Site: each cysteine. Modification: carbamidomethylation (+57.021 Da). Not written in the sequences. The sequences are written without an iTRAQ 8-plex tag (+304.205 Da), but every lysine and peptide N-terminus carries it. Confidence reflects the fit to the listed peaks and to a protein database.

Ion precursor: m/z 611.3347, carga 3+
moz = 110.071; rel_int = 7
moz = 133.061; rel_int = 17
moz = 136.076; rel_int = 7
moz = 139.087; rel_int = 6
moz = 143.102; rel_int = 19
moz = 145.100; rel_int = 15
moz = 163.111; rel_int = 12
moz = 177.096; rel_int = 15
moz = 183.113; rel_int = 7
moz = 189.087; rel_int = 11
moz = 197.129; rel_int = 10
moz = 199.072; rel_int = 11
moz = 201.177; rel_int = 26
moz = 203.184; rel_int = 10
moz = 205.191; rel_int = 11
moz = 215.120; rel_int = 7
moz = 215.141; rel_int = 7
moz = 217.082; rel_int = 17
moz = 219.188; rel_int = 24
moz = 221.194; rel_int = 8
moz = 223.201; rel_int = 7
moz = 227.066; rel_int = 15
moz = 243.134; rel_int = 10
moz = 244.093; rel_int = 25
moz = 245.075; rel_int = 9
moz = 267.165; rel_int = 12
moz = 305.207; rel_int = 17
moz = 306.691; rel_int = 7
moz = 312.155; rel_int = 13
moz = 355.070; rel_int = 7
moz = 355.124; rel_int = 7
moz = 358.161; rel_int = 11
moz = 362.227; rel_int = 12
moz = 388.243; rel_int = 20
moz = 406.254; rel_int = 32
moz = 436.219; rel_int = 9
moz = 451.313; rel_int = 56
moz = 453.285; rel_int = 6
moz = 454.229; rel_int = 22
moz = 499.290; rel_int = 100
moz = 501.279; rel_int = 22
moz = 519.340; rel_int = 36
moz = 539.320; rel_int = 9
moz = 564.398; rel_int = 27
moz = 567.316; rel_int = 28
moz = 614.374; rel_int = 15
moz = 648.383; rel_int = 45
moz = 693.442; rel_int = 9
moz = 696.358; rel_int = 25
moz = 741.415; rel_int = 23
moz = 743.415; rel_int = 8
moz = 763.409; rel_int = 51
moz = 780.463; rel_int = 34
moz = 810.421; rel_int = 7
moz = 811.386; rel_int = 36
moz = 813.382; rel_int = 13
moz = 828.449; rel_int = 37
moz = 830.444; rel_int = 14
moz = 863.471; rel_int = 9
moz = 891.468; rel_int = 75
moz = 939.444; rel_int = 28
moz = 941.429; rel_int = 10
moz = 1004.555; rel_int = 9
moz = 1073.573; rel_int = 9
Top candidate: DFEDQLESLK, 0.98
Monoisotopic mass: 1830.9825 Da; Precursor mass error: -0.1 ppm; Intensity explained: 20%; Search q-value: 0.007; Precursor neutral mass: 1830.982 Da; Order taken from the database: D1-F2, E7-S8
Assignments:
451.313  y1+
539.320  a2+
564.398  y2+
567.316  b2+
696.358  b3+
780.463  y4+
811.386  b4+
939.444  b5+

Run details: Origin (species): Sus scrofa domesticus. Sample conditions: run type: fraction series; strain: Duroc x Landrace x Large White crossbred; material: longissimus dorsi skeletal muscle; multiplexed diets: control (1.31% lysine), lysine deficiency (0.83% lysine), lysine rescue, pooled reference; fraction: 10. The protease used was trypsin. The spectra come from Orbitrap Fusion, and fragmentation was by HCD.